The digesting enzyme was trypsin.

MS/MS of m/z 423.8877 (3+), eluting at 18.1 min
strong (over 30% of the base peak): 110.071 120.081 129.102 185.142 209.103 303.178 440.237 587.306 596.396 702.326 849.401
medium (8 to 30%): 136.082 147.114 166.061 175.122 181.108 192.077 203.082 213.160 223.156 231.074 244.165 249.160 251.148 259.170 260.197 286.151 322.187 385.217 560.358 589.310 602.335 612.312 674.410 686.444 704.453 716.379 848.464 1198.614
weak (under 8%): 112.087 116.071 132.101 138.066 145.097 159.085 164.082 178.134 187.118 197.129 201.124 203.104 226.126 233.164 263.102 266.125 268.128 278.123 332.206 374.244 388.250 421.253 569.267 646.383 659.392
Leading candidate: AHLVFDFHQR - very strong
Monoisotopic mass: 1268.6414 Da
Mass error: -0.1 ppm
Explained intensity: 52%
Cleavages seen: 9 of 9
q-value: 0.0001
Residues the ladder does not order: none
Peak identities:
imm(H): 110.071
imm(R-NH3): 112.087
imm(F): 120.081
y_1: 175.122
a_2: 181.108
b_2: 209.103
LV internal: 213.160
FD internal: 263.102
HQ internal: 266.125
y_2-NH3: 286.151
y_2: 303.178
b_3: 322.187
b_4: 421.253
y_3: 440.237
y_4: 587.306
y_5: 702.326
y_6: 849.401
y_9: 1198.614